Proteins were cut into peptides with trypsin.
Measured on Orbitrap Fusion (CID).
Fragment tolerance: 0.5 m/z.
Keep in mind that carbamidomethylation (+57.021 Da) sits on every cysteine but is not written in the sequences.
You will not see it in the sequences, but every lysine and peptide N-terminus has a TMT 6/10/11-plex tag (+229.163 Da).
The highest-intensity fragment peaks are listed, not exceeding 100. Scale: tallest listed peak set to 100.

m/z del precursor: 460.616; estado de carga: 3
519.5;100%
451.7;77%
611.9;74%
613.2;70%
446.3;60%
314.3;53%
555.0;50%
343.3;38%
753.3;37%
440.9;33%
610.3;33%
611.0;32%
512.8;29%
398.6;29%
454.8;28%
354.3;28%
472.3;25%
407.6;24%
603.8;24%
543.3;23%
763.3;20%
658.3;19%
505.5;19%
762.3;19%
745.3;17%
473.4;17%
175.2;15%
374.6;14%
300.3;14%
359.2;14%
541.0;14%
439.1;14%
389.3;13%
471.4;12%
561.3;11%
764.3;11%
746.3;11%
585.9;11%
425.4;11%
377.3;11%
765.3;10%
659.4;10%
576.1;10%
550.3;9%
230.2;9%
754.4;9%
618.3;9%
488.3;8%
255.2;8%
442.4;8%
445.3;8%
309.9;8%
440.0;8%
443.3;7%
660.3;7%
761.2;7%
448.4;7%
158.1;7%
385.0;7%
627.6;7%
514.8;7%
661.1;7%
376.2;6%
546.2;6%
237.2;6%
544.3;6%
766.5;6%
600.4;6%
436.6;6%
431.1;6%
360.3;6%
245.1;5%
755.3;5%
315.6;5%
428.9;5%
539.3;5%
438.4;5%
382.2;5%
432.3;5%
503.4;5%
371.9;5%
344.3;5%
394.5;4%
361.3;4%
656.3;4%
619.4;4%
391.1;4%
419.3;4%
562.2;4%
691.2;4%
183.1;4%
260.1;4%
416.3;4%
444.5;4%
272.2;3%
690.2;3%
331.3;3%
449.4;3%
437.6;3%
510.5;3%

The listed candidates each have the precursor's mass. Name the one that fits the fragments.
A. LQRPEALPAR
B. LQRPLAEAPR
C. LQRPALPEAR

Option B.

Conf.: 0.99
Marked peaks:
175.2 y1+
255.2 y2-NH3+
314.3 b3++
343.3 b1+ or y3+
377.3 y7++
419.3 b5++
471.4 b2+
472.3 y4+
519.5 y9++ or b7++
543.3 y5+
544.3 y5+ M+1
555.0 b8++
753.3 y7+
754.4 y7+ M+1